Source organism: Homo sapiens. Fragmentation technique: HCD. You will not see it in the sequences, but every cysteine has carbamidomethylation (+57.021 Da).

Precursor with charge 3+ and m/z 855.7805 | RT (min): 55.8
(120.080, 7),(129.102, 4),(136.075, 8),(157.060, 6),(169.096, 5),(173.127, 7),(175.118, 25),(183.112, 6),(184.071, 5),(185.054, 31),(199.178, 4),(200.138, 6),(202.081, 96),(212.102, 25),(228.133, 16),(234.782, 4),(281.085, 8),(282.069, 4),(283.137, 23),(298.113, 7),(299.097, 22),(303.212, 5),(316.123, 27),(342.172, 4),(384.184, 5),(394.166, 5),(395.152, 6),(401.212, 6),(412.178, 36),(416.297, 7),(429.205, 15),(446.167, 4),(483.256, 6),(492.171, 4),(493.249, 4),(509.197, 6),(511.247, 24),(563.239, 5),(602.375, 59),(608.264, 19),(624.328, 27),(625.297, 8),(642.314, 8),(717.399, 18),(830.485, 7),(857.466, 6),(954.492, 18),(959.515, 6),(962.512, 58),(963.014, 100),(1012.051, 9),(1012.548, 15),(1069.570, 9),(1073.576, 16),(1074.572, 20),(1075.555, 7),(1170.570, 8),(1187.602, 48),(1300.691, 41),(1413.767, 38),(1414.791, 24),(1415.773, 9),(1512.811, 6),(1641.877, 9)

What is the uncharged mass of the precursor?
M = (m/z − 1.00728) × 3 = 2564.320 Da.

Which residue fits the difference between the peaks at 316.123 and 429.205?
The residue matching the gap of 113.082 is leucine or isoleucine (L/I), residue mass 113.084.

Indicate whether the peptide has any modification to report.
The answer is no.

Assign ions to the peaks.
| m/z | ion |
|---|---|
| 175.118 | y1 |
| 184.071 | b2-H2O |
| 185.054 | b2-NH3 |
| 200.138 | y3-NH3^2 |
| 202.081 | b2 |
| 212.102 | int(PN) |
| 228.133 | int(NI) |
| 283.137 | int(PNA) |
| 298.113 | b3-H2O |
| 299.097 | b3-NH3 |
| 303.212 | y2 |
| 316.123 | b3 |
| 342.172 | int(NIN) |
| 401.212 | a4 |
| 412.178 | b4-NH3 |
| 416.297 | y3 |
| 429.205 | b4 |
| 511.247 | int(PNAEV) |
| 602.375 | y4 |
| 624.328 | int(PNAEVL) |
| 625.297 | b6-NH3 |
| 642.314 | b6 |
| 717.399 | y5 |
| 830.485 | y6 |
| 959.515 | y7 |
| 962.512 | y16^2 |
| 963.014 | y16^2 iso1 |
| 1012.051 | y17^2 |
| 1012.548 | y17^2 iso1 |
| 1073.576 | y8 |
| 1074.572 | y8 iso1 |
| 1170.570 | y9-NH3 |
| 1187.602 | y9 |
| 1300.691 | y10 |
| 1413.767 | y11 |
| 1641.877 | y13 |

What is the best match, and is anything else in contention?
NSNINVPNAEVLLNNEIDWLKR
ID confidence: 0.99

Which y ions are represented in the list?
y1, y2, y3, y4, y5, y6, y7, y8, y9, y10, y11, y13, y16 and y17.

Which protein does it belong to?
Ubiquitin carboxyl-terminal hydrolase 9X (USP9X, Q93008), residues 1388 to 1409.